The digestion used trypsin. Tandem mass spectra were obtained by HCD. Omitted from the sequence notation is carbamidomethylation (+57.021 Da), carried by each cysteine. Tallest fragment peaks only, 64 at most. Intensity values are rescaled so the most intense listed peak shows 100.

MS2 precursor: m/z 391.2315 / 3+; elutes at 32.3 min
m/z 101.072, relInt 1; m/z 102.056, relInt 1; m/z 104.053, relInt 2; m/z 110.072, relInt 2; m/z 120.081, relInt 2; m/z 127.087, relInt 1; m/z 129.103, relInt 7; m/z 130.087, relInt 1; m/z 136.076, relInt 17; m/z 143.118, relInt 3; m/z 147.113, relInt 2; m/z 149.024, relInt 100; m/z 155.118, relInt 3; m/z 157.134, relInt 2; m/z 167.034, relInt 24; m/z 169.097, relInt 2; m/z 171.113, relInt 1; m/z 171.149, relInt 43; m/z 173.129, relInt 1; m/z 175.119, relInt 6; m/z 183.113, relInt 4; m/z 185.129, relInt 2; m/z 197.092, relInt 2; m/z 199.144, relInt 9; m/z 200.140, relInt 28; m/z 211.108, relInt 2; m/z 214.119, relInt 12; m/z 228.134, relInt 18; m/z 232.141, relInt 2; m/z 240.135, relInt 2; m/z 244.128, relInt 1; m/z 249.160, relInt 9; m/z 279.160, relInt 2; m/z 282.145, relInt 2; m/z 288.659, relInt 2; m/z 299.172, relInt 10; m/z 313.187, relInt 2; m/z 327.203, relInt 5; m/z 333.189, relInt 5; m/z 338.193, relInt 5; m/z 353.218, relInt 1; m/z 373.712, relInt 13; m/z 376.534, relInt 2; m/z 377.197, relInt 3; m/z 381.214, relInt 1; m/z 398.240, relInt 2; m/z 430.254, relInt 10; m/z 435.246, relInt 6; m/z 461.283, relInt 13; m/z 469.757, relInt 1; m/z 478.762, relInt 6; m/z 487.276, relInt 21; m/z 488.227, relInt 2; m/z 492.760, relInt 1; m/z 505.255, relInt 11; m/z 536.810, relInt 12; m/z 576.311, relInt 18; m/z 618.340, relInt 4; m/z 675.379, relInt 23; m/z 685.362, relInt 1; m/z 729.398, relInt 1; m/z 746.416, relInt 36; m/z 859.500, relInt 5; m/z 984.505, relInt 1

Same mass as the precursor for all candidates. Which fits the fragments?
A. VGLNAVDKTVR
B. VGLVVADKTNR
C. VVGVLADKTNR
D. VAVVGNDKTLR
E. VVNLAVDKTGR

(E)
Counting the matched b and y ions gives 2 for A, 2 for B, 4 for C, 5 for D and 16 for E.

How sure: secure, 99%
Fragment matches:
143.118: internal AV-CO
157.134: internal LA-CO
171.113: internal AV
171.149: a2
175.119: y1
185.129: internal LA
199.144: b2
200.140: internal NL-CO
214.119: internal VN
228.134: internal NL
232.141: y2
244.128: internal DK
288.659: y5^2+
299.172: internal NLA
313.187: b3
327.203: internal VNL
333.189: y3
338.193: y6^2+
373.712: y7^2+
398.240: internal VNLA
430.254: y8^2+
461.283: y4
478.762: y9-NH3^2+
487.276: y9^2+
536.810: y10^2+
576.311: y5
675.379: y6
746.416: y7
859.500: y8